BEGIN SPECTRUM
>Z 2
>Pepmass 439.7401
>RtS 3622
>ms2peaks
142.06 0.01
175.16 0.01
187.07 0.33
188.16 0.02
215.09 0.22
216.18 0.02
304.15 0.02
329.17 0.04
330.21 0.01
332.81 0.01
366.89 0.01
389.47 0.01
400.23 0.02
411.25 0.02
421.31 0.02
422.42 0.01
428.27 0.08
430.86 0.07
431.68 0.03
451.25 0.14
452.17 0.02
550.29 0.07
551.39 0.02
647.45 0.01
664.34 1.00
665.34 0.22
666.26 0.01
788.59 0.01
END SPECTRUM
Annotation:
mz,ion
175.16,y1
187.07,a2
215.09,b2
304.15,y2
329.17,b3
400.23,a4
428.27,b4
430.86,parent-18(2+)
451.25,y3
452.17,y3 13C
550.29,y4
551.39,y4 13C
664.34,y5
665.34,y5 13C
Matches:
1. TINVFER (0.99)
Modifications: none | Chemical formula: C39H63N11O12 | Explained intensity: 92% | Bond coverage: 5 of 6 | From protein: Serine aminopeptidase S33 domain-containing protein (HNR31_002161, A0A7V9Z7C0) | Protein positions: 180-186 | Protein's organism: Thermaerobacillus caldiproteolyticus | Observed mass: 877.466 Da

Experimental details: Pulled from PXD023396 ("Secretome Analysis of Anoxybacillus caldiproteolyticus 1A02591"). Species of origin: Thermaerobacillus caldiproteolyticus. The sample: strain: 1A02591; material: culture supernatant (secretome); medium: casein medium (0.3% casein, 0.2% yeast extract, artificial seawater, pH 7.5); time: 12 h growth at 55°C; extract: TCA/acetone precipitated proteins, trypsin digest; genome: JAEILW000000000. Cleavage enzyme: trypsin. Acquired on LTQ Orbitrap Elite with CID. Fragments were measured at unit resolution, so match them within 0.5 m/z.